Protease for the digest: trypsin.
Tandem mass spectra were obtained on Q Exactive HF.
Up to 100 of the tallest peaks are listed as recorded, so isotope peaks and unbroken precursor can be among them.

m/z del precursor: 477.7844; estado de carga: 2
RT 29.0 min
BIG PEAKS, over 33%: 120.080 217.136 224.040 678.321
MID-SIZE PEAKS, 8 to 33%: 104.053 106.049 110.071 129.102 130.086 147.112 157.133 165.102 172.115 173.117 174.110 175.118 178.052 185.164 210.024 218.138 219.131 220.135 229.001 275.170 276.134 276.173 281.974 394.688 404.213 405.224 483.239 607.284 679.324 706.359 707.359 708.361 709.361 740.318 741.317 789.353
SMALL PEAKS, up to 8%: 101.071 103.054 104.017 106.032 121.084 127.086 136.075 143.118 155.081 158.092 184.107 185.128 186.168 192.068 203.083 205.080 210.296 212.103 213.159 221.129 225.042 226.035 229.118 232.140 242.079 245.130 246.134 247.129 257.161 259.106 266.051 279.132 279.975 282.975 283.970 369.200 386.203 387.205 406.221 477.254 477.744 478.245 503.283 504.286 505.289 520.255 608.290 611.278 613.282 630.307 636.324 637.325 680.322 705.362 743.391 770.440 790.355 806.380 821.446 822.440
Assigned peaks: 147.11 y1 +K, 275.17 y2 +Q, 404.21 y3 +E, 503.28 y4 +V, 770.44 y7 +GPL, 185.13 b2 +AL, 129.10 y1-H2O, 130.09 y1-NH3, 257.16 y2-H2O, 386.20 y3-H2O, 157.13 a2, 101.07 Q immonium, 387.21 y3-H2O iso1
Interpretation: ALGPLVEQK - high, 90%
Molecular formula: C43H75N11O13
Theoretical neutral mass: 953.5546 Da
Bonds covered: 5 of 8
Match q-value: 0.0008
Order taken from the database: A1-L2, G3-L5